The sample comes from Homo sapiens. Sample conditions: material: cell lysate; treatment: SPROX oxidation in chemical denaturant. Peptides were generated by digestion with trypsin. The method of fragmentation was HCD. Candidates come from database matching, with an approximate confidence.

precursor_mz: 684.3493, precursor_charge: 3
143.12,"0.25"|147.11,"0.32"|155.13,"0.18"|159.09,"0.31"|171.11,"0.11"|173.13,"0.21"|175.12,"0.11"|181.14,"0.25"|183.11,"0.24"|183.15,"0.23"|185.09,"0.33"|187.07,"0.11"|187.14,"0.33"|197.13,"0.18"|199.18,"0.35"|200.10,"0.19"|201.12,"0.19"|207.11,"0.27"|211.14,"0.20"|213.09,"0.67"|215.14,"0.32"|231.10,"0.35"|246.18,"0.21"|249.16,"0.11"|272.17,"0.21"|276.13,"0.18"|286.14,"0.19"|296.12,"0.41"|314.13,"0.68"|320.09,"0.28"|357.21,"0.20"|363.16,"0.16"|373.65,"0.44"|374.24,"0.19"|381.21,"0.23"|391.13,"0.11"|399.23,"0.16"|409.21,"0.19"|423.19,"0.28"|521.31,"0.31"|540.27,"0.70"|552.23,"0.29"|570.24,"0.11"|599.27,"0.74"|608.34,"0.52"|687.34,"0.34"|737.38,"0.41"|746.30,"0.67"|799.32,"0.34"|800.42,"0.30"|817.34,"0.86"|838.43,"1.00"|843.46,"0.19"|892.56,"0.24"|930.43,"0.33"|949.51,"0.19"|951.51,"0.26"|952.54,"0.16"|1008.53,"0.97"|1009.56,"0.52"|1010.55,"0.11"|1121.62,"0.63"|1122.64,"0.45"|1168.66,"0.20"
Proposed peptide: [Acetyl]-EGTIGDMAILGITESFQVK
Match confidence: confident
Next best: none close
Mods: acetylation on the N-terminus; Formula: C90H147N21O31S; Monoisotopic mass: 2050.0293 Da; Bonds covered: 12 of 18; From protein: T-complex protein 1 subunit beta (CCT2, P78371); Position in protein: 482-500; Organism: Homo sapiens; Order not fixed by the main ion series: E1-M7
Assigned peaks:
143.12,"0.25" unassigned|147.11,"0.32" y1|155.13,"0.18" unassigned|159.09,"0.31" unassigned|171.11,"0.11" unassigned|173.13,"0.21" unassigned|175.12,"0.11" unassigned|181.14,"0.25" unassigned|183.11,"0.24" unassigned|183.15,"0.23" unassigned|185.09,"0.33" unassigned|187.07,"0.11" unassigned|187.14,"0.33" unassigned|197.13,"0.18" unassigned|199.18,"0.35" unassigned|200.10,"0.19" unassigned|201.12,"0.19" unassigned|207.11,"0.27" unassigned|211.14,"0.20" unassigned|213.09,"0.67" unassigned|215.14,"0.32" unassigned|231.10,"0.35" unassigned|246.18,"0.21" y2|249.16,"0.11" unassigned|272.17,"0.21" unassigned|276.13,"0.18" unassigned|286.14,"0.19" internal-IGD|296.12,"0.41" unassigned|314.13,"0.68" unassigned|320.09,"0.28" unassigned|357.21,"0.20" y3-NH3|363.16,"0.16" internal-SFQ|373.65,"0.44" unassigned|374.24,"0.19" y3|381.21,"0.23" unassigned|391.13,"0.11" unassigned|399.23,"0.16" unassigned|409.21,"0.19" unassigned|423.19,"0.28" unassigned|521.31,"0.31" y4|540.27,"0.70" unassigned|552.23,"0.29" unassigned|570.24,"0.11" unassigned|599.27,"0.74" unassigned|608.34,"0.52" y5|687.34,"0.34" unassigned|737.38,"0.41" y6|746.30,"0.67" b7|799.32,"0.34" b8-H2O|800.42,"0.30" unassigned|817.34,"0.86" b8|838.43,"1.00" y7|843.46,"0.19" unassigned|892.56,"0.24" unassigned|930.43,"0.33" b9|949.51,"0.19" unassigned|951.51,"0.26" y8|952.54,"0.16" unassigned|1008.53,"0.97" y9|1009.56,"0.52" unassigned|1010.55,"0.11" unassigned|1121.62,"0.63" y10|1122.64,"0.45" unassigned|1168.66,"0.20" unassigned